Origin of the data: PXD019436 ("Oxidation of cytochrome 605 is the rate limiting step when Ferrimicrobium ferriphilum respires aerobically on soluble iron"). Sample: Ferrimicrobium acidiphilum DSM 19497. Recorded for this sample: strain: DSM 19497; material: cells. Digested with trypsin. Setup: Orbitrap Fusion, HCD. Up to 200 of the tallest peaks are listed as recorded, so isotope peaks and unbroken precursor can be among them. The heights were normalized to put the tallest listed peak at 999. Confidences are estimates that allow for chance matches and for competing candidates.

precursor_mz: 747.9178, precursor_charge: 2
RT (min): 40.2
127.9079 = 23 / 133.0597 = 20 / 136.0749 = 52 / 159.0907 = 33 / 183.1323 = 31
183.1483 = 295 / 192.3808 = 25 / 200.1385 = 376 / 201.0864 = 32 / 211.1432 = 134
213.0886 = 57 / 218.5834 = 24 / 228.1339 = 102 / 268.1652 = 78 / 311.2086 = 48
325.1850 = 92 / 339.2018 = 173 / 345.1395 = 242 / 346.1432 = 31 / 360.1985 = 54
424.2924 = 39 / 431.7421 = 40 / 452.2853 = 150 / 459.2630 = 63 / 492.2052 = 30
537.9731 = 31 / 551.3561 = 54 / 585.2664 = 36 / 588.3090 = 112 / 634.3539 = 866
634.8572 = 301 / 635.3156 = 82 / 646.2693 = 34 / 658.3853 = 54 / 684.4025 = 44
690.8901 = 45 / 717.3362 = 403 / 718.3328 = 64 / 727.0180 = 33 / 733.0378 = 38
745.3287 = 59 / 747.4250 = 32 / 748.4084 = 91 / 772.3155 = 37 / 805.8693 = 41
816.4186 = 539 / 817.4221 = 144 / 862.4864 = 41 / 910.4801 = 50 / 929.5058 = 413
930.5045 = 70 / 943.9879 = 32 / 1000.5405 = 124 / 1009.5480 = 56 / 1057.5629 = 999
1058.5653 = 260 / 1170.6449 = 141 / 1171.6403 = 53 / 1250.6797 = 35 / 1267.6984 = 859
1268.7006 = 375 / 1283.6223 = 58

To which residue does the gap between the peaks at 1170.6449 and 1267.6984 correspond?
Subtraction gives 97.0535, which matches the residue mass of proline (P) (97.0528).

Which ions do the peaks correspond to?
360.1985 (y3); 459.2630 (y4); 588.3090 (y5); 816.4186 (y7); 929.5058 (y8); 1000.5405 (y9); 1057.5629 (y10); 1170.6449 (y11); 1267.6984 (y12); 634.3539 (y12^2); 690.8901 (y13^2); 228.1339 (b2); 325.1850 (b3); 1250.6797 (y12-NH3); 200.1385 (a2); 183.1483 (LP-CO internal); 211.1432 (LP internal); 268.1652 (PIG internal); 339.2018 (PIGA internal); 452.2853 (PIGAI internal); 551.3561 (PIGAIV internal); 634.8572 (y12^2 13C); 817.4221 (y7 13C); 930.5045 (y8 13C); 1058.5653 (y10 13C); 1171.6403 (y11 13C); 1268.7006 (y12 13C)

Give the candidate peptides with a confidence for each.
NLPIGAIVEEVANR 0.99

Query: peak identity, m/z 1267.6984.
The ion y12 gives the peak at m/z 1267.6984; it corresponds to the last 12 residues (PIGAIVEEVANR), charge 1+.

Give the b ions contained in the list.
b2 and b3.

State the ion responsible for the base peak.
It is y10 at m/z 1057.5629: the last 10 residues (GAIVEEVANR), charge 1+.